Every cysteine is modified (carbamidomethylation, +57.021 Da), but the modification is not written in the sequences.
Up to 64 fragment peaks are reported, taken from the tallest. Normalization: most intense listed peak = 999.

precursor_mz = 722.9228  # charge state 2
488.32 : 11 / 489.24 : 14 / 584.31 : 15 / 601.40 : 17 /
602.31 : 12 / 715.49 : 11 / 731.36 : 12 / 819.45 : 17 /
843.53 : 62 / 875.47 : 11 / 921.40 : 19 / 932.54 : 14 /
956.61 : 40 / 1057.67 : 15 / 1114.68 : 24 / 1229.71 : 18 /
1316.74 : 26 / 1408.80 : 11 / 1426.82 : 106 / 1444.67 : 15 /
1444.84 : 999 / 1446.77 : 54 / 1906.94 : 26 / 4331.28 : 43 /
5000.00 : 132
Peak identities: 488.32: y4 | 601.40: y5 | 843.53: y7 | 956.61: y8 | 1057.67: y9 | 1114.68: y10 | 1229.71: y11 | 1316.74: y12 | 602.31: b6 | 731.36: b7 | 584.31: b6-18 | 1444.84: parent
Hits: {"KSDGTIELLSILR": "probable, 90%"}
Modifications: none | Formula: C63H113N17O21 | Matched intensity: 73% | Bond coverage: 9 of 12 | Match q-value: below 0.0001 | Neutral mass: 1443.831 Da

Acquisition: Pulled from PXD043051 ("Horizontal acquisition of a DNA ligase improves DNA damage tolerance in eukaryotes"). Derived from Adineta vaga. Sample details: material: whole animal soluble protein extract. Cleaved with trypsin. These spectra were measured on timsTOF Pro.